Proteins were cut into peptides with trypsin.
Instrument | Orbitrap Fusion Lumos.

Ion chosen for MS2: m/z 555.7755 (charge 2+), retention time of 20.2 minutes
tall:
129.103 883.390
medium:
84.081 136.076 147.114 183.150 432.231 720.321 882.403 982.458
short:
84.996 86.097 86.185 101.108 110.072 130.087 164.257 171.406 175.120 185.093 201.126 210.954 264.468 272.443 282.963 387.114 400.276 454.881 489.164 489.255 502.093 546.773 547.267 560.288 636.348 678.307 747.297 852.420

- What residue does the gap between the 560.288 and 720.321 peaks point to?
  The gap is 160.033, which matches cysteine (C) with carbamidomethylation, residue mass 160.031.

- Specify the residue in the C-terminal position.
  Lysine (K).

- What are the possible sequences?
  KVYC(+57.02)AGPGMK
ID confidence: high, 99%

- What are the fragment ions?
  84.08 [immonium K-NH3]; 101.11 [a1]; 129.10 [y1-H2O]; 130.09 [y1-NH3]; 136.08 [immonium Y]; 147.11 [y1]; 432.23 [y4]; 489.26 [y5]; 546.77 [precursor-H2O^2]; 547.27 [precursor-NH3^2]; 560.29 [y6]; 720.32 [y7]; 883.39 [y8]; 982.46 [y9]

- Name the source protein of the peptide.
  Lipoprotein (CTI18_07730, A0A2G8ICN2), residues 127 to 136 (other genes whose proteins hold it: 8).